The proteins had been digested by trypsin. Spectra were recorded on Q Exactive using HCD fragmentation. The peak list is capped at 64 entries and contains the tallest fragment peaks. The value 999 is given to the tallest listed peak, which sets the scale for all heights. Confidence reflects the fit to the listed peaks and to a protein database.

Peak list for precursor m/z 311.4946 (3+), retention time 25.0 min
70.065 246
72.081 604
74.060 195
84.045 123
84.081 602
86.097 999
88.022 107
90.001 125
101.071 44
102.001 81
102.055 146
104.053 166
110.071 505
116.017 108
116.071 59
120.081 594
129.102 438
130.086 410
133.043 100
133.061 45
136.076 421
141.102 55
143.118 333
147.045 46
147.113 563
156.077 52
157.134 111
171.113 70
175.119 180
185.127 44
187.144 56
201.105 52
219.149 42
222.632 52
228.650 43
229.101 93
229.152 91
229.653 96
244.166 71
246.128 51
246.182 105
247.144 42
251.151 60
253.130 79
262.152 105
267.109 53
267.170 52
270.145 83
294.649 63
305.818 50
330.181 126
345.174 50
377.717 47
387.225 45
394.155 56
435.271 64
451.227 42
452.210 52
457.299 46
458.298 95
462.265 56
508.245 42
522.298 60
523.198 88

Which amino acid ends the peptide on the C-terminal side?
Lysine (K)

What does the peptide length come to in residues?
It has 7 residues.

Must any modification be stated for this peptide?
Yep: carbamidomethylation on C1.

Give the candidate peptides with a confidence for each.
C[+57.0215]LHEFVK (confidence 0.90)

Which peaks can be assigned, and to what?
72.081 is imm. V, 74.060 is y1²⁺, 84.045 is imm. E-H2O, 84.081 is imm. K-NH3, 86.097 is imm. L/I, 102.055 is imm. E, 110.071 is imm. H, 120.081 is imm. F, 129.102 is y1-H2O, 130.086 is y1-NH3, 133.043 is a1, 147.113 is y1, 219.149 is internal FV-CO, 229.152 is y2-NH3, 246.128 is a2, 246.182 is y2, 247.144 is internal FV, 251.151 is internal LH, 267.109 is internal HE, 305.818 is prec-NH3³⁺, 330.181 is y5²⁺, 377.717 is y6-H2O²⁺, 522.298 is y4

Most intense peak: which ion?
At m/z 86.097: imm. L/I, corresponding to the immonium ion of leucine or isoleucine.

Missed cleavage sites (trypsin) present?
No, none.